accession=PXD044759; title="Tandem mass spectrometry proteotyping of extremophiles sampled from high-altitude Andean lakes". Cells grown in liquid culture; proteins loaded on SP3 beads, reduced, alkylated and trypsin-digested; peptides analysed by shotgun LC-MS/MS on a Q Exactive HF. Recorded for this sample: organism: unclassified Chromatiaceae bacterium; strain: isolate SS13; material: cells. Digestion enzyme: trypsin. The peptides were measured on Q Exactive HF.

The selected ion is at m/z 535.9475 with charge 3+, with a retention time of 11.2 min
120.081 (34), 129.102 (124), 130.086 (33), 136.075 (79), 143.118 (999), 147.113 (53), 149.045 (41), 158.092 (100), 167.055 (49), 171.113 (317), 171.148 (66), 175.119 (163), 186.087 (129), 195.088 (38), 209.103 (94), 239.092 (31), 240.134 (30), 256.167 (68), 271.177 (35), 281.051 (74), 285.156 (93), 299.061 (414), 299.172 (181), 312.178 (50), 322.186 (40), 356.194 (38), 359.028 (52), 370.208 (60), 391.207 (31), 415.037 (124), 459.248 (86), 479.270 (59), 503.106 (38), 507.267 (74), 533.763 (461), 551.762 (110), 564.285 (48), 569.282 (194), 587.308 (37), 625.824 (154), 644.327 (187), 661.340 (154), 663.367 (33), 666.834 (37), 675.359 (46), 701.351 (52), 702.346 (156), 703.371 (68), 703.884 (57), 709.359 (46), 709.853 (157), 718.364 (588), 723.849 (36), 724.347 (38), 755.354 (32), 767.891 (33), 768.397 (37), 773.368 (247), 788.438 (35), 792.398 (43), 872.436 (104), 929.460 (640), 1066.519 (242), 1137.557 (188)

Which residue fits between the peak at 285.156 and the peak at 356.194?
Gap of 71.038 observed, consistent with residue mass 71.037 for alanine (A).

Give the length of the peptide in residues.
Residue count: 15.

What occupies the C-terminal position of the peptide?
The residue is arginine (R).

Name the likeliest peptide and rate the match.
AVNALAHGVEGQFHR
Certainty: confident

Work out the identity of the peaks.
a2 (143.118) | y8 (929.460) | y13^2 (718.364) | y9^2 (533.763) | b2 (171.113) | y6 (773.368) | y9 (1066.519) | y10^2 (569.282) | y10 (1137.557) | y5 (644.327) | int NAL (299.172) | y1 (175.119) | y13-17^2 (709.853) | y12^2 (661.340) | y11^2 (625.824) | int NA (186.087) | y7 (872.436) | y1-17 (158.092) | int AH (209.103) | b3 (285.156) | y3 (459.248) | int ALA (256.167) | int NALA (370.208) | y2 (312.178) | y13-18^2 (709.359) | int LAH (322.186) | b4 (356.194) | int HG (195.088) | y4 (587.308) | y14^2 iso1 (768.397) | immonium F (120.081) | y14^2 (767.891) | y6-18 (755.354)

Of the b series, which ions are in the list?
b2, b3 and b4.

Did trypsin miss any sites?
Zero.